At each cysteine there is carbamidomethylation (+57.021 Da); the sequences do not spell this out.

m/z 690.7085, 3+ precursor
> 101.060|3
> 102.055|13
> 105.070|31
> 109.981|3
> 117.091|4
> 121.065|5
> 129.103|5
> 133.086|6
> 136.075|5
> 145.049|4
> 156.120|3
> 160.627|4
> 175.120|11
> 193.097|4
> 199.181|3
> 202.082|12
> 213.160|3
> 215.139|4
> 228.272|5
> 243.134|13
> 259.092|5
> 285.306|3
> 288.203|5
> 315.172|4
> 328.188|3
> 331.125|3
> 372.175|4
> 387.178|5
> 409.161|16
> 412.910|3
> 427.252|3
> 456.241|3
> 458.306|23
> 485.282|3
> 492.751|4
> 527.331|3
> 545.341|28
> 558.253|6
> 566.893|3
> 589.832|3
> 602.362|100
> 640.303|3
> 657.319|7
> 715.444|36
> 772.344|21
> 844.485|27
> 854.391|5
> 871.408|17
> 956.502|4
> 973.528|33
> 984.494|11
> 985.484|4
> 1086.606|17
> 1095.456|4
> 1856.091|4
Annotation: y1 = 175.12; y2 = 288.20; y4 = 458.31; y5 = 545.34; y6 = 602.36; y7 = 715.44; y8 = 844.49; y9 = 973.53; y10 = 1086.61; b2 = 202.08; b5 = 558.25; b6 = 657.32; b7 = 772.34; b8 = 871.41; b9 = 984.49; y5-18 = 527.33; y9-17 = 956.50; b6-17 = 640.30; b8-17 = 854.39; internal LV = 213.16; internal LE-28 = 215.14; internal LE = 243.13; internal EE = 259.09; internal LVD = 328.19; internal SDQ = 331.13; internal LEE = 372.18; internal LVDV = 427.25; internal DQLV = 456.24; imm(E) = 102.06
Top candidate: NSDQLVDVLLEEIGSGLLR [firm]
Modifications: none | Formula: C89H152N24O32 | Calculated monoisotopic mass: 2069.1004 Da | Error: +1.6 ppm | Protein match: Translin-associated factor X-interacting protein 1 (TSNAXIP1, Q2TAA8) | Position in protein: 345-363 | Protein's organism: Homo sapiens | Measured neutral mass: 2069.104 Da

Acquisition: In terms of species, the sample is from Homo sapiens. Part of the Human Proteome Project chromosome-centric effort to find missing proteins in ejaculated human spermatozoa. Sperm proteins were fractionated and analysed by shotgun LC-MS/MS, with candidate missing proteins validated by targeted LC-SRM and antibody-based methods. Conditions of this sample: material: ejaculated spermatozoa. Cleavage enzyme: trypsin. The fragments were produced by HCD.